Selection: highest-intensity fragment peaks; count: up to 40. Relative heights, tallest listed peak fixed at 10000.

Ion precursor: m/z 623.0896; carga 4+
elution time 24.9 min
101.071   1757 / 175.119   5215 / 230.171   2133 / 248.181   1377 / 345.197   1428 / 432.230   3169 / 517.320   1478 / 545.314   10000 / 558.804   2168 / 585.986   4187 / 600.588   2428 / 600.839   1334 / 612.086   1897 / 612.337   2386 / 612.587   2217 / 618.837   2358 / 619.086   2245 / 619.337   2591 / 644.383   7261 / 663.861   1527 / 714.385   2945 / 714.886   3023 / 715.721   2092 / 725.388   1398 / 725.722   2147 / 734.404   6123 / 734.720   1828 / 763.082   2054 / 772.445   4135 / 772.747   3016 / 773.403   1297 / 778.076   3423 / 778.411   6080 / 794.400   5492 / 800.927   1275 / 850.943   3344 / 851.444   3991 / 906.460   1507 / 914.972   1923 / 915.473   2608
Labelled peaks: y1 +R 175.119, y6 734.404, y9^2 +PER 558.804, y18^3 715.721, b1 +(+229.16)-D 345.197, b2 +S 432.230, b3 +I 545.314, b4 +V 644.383, b5 +Q 772.445, b13^3 585.986, b17^3 734.720, y11-NH3^2 663.861, y12-NH3^2 714.385, y13-NH3^2 794.400, y14-NH3^2 850.943, y15-NH3^2 914.972, a3 517.320, prec-NH3^4 618.837, imm(Q) 101.071, tag ion 230.171, prec-NH3^4 13C 619.086, prec-NH3^4 13C2 619.337, y12-NH3^2 13C 714.886, y14-NH3^2 13C 851.444, y15-NH3^2 13C 915.473
Top hit: (+229.16)-DSIVQLC(+57.02)TARPERPMAFLR
Reliability: 0.99
Other possibilities: none
Formula: C105[13C]4H182N31[15N]O30S2 | Error: +1.9 ppm | Intensity explained: 72% | Taxon: Homo sapiens

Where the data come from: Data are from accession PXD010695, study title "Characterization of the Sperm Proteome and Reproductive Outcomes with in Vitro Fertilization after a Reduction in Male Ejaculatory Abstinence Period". Sample: Homo sapiens. Sperm proteins digested with trypsin; label-free LC-MS/MS proteomics and analysis of lysine modifications (trimethyl, butyryl, propionyl, malonyl). The sample: material: sperm from semen; clinical group: normal. Proteins were cut into peptides with trypsin. Instrument used: Orbitrap Fusion. Fragmentation used: HCD.